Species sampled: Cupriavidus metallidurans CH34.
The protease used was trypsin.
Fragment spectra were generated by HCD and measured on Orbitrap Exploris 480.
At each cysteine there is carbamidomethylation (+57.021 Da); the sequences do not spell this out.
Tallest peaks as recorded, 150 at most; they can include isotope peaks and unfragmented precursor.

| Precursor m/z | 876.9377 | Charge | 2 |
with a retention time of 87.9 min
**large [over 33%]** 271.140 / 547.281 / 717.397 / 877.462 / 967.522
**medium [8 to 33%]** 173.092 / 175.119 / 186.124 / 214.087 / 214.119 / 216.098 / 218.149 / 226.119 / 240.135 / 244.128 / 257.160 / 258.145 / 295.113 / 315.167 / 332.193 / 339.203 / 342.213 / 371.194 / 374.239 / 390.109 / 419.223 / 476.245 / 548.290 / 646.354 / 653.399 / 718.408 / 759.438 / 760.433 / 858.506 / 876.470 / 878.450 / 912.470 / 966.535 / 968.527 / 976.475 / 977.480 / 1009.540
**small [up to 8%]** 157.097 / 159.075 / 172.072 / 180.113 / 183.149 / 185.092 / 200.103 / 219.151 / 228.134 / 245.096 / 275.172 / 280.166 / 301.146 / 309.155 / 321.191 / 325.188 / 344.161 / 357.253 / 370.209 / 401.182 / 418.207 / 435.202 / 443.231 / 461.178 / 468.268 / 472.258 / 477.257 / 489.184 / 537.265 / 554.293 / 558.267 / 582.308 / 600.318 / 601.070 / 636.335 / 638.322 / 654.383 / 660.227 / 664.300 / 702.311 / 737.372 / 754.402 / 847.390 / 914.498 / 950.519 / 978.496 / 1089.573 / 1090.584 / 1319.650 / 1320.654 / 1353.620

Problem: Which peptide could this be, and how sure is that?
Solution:
* VGNVFM[Oxidation]IGSDPM[Oxidation]VVQK (prob. 0.99)

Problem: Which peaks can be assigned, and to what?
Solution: {"271.140": "b3", "717.397": "y6", "653.399": "y6-CH4SO", "976.475": "y9", "258.145": "y2-NH3", "342.213": "a4", "257.160": "y2-H2O", "374.239": "y3", "977.480": "y9 iso1", "370.209": "b4", "275.172": "y2", "600.318": "b6-CH4SO", "157.097": "b2"}

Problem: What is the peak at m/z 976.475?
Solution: The signal at m/z 976.475 corresponds to y9, namely the last 9 residues (GSDPMVVQK), charge 1+.